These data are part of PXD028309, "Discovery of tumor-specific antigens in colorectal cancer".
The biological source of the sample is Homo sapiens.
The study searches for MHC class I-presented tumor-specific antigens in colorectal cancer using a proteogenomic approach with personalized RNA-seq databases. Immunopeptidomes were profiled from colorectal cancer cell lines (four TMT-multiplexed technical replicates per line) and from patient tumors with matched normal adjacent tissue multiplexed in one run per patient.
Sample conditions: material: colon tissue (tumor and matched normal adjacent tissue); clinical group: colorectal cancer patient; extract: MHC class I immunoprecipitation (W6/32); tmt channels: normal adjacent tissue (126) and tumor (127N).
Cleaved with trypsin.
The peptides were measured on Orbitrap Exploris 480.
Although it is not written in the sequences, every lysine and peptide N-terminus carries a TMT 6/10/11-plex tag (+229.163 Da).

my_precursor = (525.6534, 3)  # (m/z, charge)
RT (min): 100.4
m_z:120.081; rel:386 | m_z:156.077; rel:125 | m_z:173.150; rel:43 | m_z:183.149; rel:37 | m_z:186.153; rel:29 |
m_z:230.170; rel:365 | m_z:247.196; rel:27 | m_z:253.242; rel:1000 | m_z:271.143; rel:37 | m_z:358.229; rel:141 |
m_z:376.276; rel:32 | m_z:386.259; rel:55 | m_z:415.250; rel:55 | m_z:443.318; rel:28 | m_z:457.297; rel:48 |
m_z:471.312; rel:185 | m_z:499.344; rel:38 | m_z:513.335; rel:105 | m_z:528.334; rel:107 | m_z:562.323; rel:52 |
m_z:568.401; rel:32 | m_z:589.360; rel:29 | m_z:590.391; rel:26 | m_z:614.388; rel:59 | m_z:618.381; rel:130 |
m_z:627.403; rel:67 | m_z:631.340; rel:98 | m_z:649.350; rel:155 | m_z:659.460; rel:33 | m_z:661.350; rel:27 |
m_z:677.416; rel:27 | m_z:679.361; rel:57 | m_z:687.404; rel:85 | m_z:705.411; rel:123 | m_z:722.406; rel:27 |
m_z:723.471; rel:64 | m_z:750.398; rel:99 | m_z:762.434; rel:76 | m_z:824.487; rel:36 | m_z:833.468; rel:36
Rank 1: QLFSFPIKH
How sure: high, 99%
Mods: only the fixed ones
Mass error: -0.2 ppm
Matched intensity: 44%
Backbone bonds with an ion: 7 of 8
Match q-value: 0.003
Species: Homo sapiens
Neutral mass: 1573.938 Da
Ion assignments:
156.077  y1
513.335  y2
723.471  y4
358.229  b1
471.312  b2
618.381  b3
705.411  b4
687.404  b4-H2O
443.318  a2
590.391  a3
677.416  a4
568.401  internal PIK
120.081  F immonium
230.170  intact tag